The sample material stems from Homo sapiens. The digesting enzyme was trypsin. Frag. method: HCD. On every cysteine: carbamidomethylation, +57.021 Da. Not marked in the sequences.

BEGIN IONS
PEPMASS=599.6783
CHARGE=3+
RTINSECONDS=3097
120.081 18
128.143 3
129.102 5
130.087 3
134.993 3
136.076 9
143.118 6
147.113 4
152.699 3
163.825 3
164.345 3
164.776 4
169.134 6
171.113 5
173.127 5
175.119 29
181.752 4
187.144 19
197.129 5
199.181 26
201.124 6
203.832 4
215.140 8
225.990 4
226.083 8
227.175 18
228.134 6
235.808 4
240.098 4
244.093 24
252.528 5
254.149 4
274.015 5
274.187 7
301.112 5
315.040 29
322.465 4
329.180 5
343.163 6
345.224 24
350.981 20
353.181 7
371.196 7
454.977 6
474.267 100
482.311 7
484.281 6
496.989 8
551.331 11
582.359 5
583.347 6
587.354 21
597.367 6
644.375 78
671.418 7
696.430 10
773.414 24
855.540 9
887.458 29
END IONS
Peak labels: 143.118: int GI-CO; 171.113: int GI; 173.127: int VT-CO; 175.119: y1; 187.144: int TL-CO; 197.129: int TL-H2O; 199.181: a2; 201.124: int VT; 215.140: int TL; 226.083: int NE-H2O; 227.175: b2; 228.134: int LN; 244.093: int NE; 274.187: y2; 301.112: int NEG; 329.180: int TLN; 345.224: y3; 371.196: int LQQ[+0.9840]; 474.267: y4; 484.281: b4; 587.354: y5; 597.367: b5; 644.375: y6; 696.430: b6; 773.414: y7; 887.458: y8
Candidate: ILQQ[+0.9840]LVTLNEGIEAVR
Match confidence: tentative, 55%
Other possibilities: ILQ[+0.9840]QLVTLNEGIEAVR, tentative, 45%
Protein's organism: Homo sapiens | Observed mass: 1796.013 Da